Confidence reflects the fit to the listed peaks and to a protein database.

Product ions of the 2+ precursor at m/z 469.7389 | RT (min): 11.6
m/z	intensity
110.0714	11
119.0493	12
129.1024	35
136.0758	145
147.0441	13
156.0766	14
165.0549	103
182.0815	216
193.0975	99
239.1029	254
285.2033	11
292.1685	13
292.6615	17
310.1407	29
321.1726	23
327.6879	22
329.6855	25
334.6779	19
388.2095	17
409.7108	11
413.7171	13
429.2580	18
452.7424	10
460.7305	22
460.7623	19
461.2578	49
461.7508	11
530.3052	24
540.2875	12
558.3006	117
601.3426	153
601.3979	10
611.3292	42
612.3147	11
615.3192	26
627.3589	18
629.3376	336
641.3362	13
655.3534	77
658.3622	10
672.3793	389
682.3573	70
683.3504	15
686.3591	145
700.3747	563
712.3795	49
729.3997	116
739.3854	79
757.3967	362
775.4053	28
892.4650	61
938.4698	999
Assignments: 182.0815 is y1 +Y, 239.1029 is y2 +G, 310.1407 is y3 +A, 285.2033 is b2 +RK, 429.2580 is b4 +SG, 558.3006 is b5 +E, 629.3376 is b6 +A, 700.3747 is b7 +A, 757.3967 is b8 +G, 540.2875 is b5-H2O, 611.3292 is b6-H2O, 612.3147 is b6-NH3, 683.3504 is b7-NH3, 739.3854 is b8-H2O, 530.3052 is a5, 601.3426 is a6, 672.3793 is a7, 729.3997 is a8, 460.7305 is precursor-H2O^2+, 938.4698 is precursor, 136.0758 is imm Y
Ranked matches:
* RKSGEAAGY - confident, 99%
Modifications: none
Chemical formula: C39H63N13O14
Error: +1.6 ppm
Intensity explained: 79%
Backbone bonds with an ion: 6 of 8
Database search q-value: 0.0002
Residues whose order the peaks leave open: R1-K2, S3-G4

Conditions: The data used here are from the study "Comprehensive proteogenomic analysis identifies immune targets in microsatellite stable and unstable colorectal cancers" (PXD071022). Sampled organism(s): Homo sapiens. The sample: material: primary tumor tissue (colon); clinical group: colorectal adenocarcinoma; extract: HLA class I peptides (W6/32 immunoprecipitation). Digestion: none; peptides measured without protease treatment. Instrument used: Orbitrap Ascend.